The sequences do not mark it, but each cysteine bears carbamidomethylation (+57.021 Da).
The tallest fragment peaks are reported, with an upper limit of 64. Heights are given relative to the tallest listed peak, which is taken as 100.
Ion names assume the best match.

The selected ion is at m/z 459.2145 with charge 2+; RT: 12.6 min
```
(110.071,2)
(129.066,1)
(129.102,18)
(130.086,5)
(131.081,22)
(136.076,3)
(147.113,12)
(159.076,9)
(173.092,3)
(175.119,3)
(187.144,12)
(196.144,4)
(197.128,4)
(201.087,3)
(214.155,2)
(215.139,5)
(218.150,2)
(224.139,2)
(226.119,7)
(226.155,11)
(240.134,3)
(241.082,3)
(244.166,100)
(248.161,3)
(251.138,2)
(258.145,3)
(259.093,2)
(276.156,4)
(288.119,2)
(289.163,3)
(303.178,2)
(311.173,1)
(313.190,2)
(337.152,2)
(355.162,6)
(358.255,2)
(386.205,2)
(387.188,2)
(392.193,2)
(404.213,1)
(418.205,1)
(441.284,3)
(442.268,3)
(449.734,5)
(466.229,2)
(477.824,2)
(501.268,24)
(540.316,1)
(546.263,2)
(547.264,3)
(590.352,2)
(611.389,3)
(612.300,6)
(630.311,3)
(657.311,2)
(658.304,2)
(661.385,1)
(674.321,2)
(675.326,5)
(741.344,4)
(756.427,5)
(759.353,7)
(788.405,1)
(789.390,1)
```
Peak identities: 147.11 y1 | 276.16 y2 | 404.21 y3 | 501.27 y4 | 251.14 y4++ | 630.31 y5 | 759.35 y6 | 159.08 b2 | 288.12 b3 | 129.10 y1-H2O | 130.09 y1-NH3 | 258.15 y2-H2O | 386.21 y3-H2O | 387.19 y3-NH3 | 612.30 y5-H2O | 741.34 y6-H2O | 131.08 a2 | 337.15 int(EPQ-H2O) | 355.16 int(EPQ)
Best candidate: SAEEPQEK
Certainty: secure
Chemical formula: C37H60N10O17
Bond coverage: 6 of 7
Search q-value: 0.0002
Species: Homo sapiens
Stretches of unproven order: S1-A2

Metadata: Sample source (organism): Homo sapiens. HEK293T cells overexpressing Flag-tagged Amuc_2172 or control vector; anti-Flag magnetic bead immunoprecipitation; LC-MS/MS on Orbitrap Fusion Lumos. Recorded for this sample: strain: HEK293T; material: cells; genotype: control vector; treatment: control (empty vector); extract: anti-Flag immunoprecipitation. Proteolytic enzyme: trypsin. Fragmentation was carried out by HCD, with Orbitrap Fusion Lumos as the instrument.